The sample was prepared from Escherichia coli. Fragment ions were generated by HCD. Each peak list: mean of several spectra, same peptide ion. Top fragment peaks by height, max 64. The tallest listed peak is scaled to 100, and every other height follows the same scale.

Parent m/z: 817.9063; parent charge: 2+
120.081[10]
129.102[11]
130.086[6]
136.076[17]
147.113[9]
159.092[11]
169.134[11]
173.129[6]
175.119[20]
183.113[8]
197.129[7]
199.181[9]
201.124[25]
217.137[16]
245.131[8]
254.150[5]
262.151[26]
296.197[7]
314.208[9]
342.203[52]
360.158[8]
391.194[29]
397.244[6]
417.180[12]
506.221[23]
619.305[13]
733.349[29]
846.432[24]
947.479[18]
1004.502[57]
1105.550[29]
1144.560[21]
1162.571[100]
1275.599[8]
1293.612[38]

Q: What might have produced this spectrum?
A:
* LDIMGTGTLNIDESR 99%

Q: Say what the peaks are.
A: 175.119 = y1, 201.124 = a2, 217.137 = internal-IM-CO, 245.131 = internal-IM, 262.151 = y2, 314.208 = a3, 342.203 = b3, 360.158 = internal-DIM, 391.194 = y3, 417.180 = internal-DIMG, 506.221 = y4, 619.305 = y5, 733.349 = y6, 846.432 = y7, 947.479 = y8, 1004.502 = y9, 1105.550 = y10, 1144.560 = y11-H2O, 1162.571 = y11, 1275.599 = y12-H2O, 1293.612 = y12

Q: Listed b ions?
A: b3.

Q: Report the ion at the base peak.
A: Ion: y11. m/z: 1162.571. Corresponds to the last 11 residues (GTGTLNIDESR), charge 1+.

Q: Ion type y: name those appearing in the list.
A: y1, y2, y3, y4, y5, y6, y7, y8, y9, y10, y11 and y12.